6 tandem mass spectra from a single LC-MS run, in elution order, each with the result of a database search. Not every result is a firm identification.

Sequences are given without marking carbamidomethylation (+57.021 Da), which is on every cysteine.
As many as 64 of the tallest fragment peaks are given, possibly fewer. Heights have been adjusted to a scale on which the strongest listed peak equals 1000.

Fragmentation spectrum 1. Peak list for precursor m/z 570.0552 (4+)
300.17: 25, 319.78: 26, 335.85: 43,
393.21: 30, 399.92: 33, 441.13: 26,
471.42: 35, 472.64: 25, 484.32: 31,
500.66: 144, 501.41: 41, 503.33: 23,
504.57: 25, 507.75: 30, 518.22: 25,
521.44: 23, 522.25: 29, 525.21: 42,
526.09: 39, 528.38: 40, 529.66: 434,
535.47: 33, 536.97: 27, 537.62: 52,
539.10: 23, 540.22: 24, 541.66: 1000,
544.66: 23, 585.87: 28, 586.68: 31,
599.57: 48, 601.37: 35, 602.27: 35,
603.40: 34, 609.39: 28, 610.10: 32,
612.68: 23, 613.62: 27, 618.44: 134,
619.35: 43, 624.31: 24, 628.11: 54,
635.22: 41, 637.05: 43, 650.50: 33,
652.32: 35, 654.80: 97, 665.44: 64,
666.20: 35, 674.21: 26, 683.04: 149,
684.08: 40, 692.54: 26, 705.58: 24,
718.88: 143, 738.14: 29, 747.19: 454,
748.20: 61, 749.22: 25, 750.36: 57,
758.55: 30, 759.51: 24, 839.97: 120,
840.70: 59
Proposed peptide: DARKKWGAEQVQIWRRSY
Certainty: fairly confident
Elemental formula: C102H157N33O27
Share of listed intensity explained: 19%
Bond coverage: 2 of 17
Order taken from the database: D1-W6, G7-A8, E9-Y18
Fragment assignments:
683.04 y10++
747.19 y12++
618.44 y9++ or b15+++
839.97 y13++ or b14-H2O++

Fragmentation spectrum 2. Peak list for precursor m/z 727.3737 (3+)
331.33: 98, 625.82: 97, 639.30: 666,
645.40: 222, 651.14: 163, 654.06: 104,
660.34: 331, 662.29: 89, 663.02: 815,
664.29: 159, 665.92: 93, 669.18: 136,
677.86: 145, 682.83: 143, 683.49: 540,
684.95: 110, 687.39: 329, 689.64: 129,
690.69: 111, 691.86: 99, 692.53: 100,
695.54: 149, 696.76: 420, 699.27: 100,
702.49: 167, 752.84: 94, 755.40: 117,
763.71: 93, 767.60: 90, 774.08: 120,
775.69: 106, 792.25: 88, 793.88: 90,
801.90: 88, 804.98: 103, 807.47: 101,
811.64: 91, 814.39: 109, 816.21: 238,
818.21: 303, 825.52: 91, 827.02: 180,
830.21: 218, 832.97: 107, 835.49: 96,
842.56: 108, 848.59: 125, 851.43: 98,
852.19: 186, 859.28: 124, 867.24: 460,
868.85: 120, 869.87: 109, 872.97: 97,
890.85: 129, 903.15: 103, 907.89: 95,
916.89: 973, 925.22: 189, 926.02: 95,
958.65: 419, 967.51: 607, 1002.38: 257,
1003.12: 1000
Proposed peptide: DPTFASSGVKRGEGLMVVTATG
Certainty: leaning
Fragment assignments:
848.59 y9
660.34 y13++
695.54 b14++
867.24 b17++
916.89 b18++

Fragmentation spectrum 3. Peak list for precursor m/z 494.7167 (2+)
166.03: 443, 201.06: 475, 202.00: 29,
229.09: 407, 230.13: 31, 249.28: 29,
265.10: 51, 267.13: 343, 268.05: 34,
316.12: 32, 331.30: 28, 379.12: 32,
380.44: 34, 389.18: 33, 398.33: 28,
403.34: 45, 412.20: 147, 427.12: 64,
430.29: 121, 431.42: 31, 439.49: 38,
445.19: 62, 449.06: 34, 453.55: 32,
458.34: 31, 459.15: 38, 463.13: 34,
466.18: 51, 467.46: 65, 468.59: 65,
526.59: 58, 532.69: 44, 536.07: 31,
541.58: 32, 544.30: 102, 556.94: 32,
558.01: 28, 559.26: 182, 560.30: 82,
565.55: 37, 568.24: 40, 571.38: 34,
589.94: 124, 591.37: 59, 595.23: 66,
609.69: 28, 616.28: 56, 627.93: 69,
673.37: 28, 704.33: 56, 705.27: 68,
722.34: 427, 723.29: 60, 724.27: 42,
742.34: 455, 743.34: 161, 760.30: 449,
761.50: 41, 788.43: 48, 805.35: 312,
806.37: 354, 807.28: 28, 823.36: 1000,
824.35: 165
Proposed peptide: DISENYTF
Certainty: confident
Elemental formula: C44H61N9O17
Share of listed intensity explained: 71%
Bond coverage: 6 of 7
Order taken from the database: D1-I2
Fragment assignments:
166.03 y1
267.13 y2
430.29 y3
544.30 y4
673.37 y5
760.30 y6
229.09 b2
316.12 b3
445.19 b4
559.26 b5
722.34 b6
823.36 b7
412.20 y3-H2O
427.12 b4-H2O
704.33 b6-H2O
705.27 b6-NH3
805.35 b7-H2O
806.37 b7-NH3
201.06 a2
431.42 y3 M+1
560.30 b5 M+1
723.29 b6 M+1
761.50 y6 M+1
807.28 b7-NH3 M+1
824.35 b7 M+1

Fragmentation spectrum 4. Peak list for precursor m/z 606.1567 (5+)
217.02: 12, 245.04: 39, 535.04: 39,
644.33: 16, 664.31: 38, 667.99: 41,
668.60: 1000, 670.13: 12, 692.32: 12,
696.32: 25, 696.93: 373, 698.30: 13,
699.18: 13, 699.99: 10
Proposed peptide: DEIPEALRLLLQALLKCPKLHTVRLS
Certainty: tentative
Fragment assignments:
664.31 y17+++
245.04 b2

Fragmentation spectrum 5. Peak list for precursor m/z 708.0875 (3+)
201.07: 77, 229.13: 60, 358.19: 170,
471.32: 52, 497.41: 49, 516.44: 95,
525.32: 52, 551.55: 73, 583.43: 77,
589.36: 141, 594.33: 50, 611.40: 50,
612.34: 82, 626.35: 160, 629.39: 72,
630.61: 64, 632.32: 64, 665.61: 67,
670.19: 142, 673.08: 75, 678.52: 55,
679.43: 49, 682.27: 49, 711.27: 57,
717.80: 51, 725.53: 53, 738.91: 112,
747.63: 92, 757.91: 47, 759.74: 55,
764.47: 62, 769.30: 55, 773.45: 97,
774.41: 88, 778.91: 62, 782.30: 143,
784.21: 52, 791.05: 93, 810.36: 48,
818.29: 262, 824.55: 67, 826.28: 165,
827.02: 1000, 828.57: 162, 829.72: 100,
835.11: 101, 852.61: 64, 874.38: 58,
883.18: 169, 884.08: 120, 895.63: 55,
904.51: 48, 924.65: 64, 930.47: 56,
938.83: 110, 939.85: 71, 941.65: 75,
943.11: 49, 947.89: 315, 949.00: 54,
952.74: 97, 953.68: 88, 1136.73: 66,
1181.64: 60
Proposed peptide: DIELPEKVASVIKALLANKA
Certainty: confident
Elemental formula: C96H168N24O29
Share of listed intensity explained: 32%
Bond coverage: 8 of 19
Order taken from the database: P5-V11, K13-A14, L16-A20
Fragment assignments:
516.44 y5
629.39 y6
828.57 y8
941.65 y9
883.18 y17++
589.36 y17+++
947.89 y18++
670.19 y19+++
229.13 b2
358.19 b3
471.32 b4
1181.64 b11
747.63 b14++
611.40 y6-H2O
612.34 y6-NH3
938.83 y18-H2O++
738.91 b14-NH3++ or b14-H2O++
829.72 y8 M+1

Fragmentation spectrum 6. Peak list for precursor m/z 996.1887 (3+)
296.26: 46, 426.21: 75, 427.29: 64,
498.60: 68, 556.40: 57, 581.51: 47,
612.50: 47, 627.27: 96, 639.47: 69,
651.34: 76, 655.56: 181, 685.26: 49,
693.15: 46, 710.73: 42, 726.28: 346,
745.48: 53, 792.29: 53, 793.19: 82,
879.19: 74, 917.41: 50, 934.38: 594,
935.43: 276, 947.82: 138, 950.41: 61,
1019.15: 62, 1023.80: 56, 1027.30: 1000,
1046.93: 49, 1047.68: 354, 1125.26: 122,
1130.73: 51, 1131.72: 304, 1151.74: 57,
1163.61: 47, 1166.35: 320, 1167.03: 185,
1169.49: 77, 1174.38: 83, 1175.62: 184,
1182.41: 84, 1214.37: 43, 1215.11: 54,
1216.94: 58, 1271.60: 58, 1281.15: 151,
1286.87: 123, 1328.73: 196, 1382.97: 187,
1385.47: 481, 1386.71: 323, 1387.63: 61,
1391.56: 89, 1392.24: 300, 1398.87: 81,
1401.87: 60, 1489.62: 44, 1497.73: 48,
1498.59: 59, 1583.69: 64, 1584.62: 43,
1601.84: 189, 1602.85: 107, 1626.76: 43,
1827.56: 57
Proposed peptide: DVLVEVAPSQLSYSLPQIIPVVSESMW
Certainty: fairly confident
Elemental formula: C137H216N30O42S
Share of listed intensity explained: 50%
Bond coverage: 12 of 26
Order taken from the database: D1-E5, P8-L11, S12-Y13, P16-I18, P20-V21, S23-M26
Fragment assignments:
934.38 y8
1047.68 y9
1385.47 y12
1498.59 y13
556.40 b5
655.56 b6
726.28 b7
1151.74 b11
1401.87 b13
1601.84 b15
1027.30 b19++
1125.26 b21++
1174.38 b22++
1391.56 b26++
1382.97 b26-H2O++
627.27 a6
935.43 y8 M+1
1602.85 b15 M+1

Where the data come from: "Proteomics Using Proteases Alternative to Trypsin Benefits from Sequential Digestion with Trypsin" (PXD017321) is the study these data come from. The sample comes from Schizosaccharomyces pombe OY26. Recorded for this sample: strain: oy26; material: whole cell lysate; extract: in-gel digest with AspN. For digestion, Asp-N was used. Which instrument and fragmentation? LTQ Orbitrap Elite and CID. Low-resolution MS/MS; allow 0.5 m/z on fragment masses.